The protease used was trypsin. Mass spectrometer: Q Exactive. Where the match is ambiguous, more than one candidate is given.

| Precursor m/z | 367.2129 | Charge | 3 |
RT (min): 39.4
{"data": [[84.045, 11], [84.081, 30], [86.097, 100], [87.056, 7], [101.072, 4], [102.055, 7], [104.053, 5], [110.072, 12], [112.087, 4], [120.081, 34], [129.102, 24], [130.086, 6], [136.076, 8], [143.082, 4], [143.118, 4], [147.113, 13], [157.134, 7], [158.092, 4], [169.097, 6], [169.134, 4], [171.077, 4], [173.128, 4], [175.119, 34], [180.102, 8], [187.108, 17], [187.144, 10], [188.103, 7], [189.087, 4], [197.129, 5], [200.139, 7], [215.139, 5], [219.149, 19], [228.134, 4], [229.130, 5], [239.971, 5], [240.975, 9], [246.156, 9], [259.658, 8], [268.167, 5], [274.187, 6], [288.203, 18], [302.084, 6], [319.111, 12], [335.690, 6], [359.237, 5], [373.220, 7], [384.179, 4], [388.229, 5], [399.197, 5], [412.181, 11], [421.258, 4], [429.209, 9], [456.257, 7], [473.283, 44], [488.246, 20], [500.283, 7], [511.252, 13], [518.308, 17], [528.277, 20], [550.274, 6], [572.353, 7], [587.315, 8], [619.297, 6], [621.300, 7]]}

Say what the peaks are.
ion	m/z
y1	175.12
y2	246.16
y3	359.24
y4	473.28
y5	572.35
b2	200.14
b4	429.21
b5	528.28
y1-NH3	158.09
y2-NH3	229.13
y4-NH3	456.26
b4-NH3	412.18
b5-NH3	511.25
a5	500.28
imm(K-NH3)	84.08
imm(L/I)	86.10
imm(N)	87.06
imm(R-NH3)	112.09

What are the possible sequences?
1. KADNVVNIAR, very high, 99%

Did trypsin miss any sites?
Yes; the enzyme missed 1, after K1.

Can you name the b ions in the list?
b2, b4 and b5.